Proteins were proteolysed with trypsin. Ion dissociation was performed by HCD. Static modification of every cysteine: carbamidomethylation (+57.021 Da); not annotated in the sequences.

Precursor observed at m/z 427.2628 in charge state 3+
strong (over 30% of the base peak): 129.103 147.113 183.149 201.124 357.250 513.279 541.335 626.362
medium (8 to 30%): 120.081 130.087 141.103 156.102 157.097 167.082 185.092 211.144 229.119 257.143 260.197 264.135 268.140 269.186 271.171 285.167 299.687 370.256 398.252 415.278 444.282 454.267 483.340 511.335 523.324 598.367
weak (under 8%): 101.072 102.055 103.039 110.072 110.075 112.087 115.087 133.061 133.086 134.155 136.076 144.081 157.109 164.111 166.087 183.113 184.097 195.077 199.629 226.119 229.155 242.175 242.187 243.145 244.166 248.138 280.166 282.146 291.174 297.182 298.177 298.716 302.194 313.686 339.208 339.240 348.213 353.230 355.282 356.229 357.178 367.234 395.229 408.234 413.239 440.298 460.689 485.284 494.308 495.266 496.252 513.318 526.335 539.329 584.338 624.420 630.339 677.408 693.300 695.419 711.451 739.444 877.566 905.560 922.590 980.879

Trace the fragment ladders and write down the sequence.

Precursor (3+) at m/z 427.2628: neutral mass 1278.767 Da.

The y series goes from the C-terminus, and its starting value is water plus a proton (19.018):
y1 147.113: +128.095 = K
y2 260.197: +113.084 = L/I
y3 357.250: +97.053 = P
y4 444.282: +87.032 = S
y5 541.335: +97.053 = P
How far from the last y ion to MH+? 738.44 = residues left unassigned

b ladder, starting at 1.007 for a proton, read from the N-terminus:
b2 229.119: +228.112 = tentatively D + L/I, or E + V, or M + P, order unknown
b3 357.178: +128.059 = Q
b4 513.279: +156.101 = R
b5 626.362: +113.083 = L/I
b6 739.444: +113.082 = L/I

Together the steps give (228.112 Da)QRLLPSPLK, with each open stretch written as its mass. L stands for leucine or isoleucine, which have the same mass.

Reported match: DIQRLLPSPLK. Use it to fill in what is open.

228.112 Da is DI, whose residues add up to 228.111.
Whole peptide: calculated 1278.766 Da, measured 1278.767.

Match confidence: 99%
What each peak is: {"immonium Q": 101.072, "immonium R-NH3": 112.087, "y1-H2O": 129.103, "y1-NH3": 130.087, "y1": 147.113, "internal-PS-CO": 157.097, "internal-PS-H2O": 167.082, "internal-LP-CO": 183.149, "internal-PS": 185.092, "a2": 201.124, "internal-LP": 211.144, "b2": 229.119, "y2-H2O": 242.187, "b4-H2O(2+)": 248.138, "b4(2+)": 257.143, "y2": 260.197, "internal-PSP-H2O": 264.135, "y5(2+)": 271.171, "internal-LPS-H2O": 280.166, "internal-PSP": 282.146, "internal-QR": 285.167, "internal-LPS": 298.177, "b5(2+)": 313.686, "y3-H2O": 339.240, "b3": 357.178, "y3": 357.250, "internal-LPSP": 395.229, "internal-IQR": 398.252, "y4": 444.282, "a4": 485.284, "b4-H2O": 495.266, "b4-NH3": 496.252, "internal-IQRL": 511.335, "b4": 513.279, "y5-H2O": 523.324, "y9(2+)": 526.335, "y5": 541.335, "a5": 598.367, "b5": 626.362, "a6": 711.451, "b6": 739.444}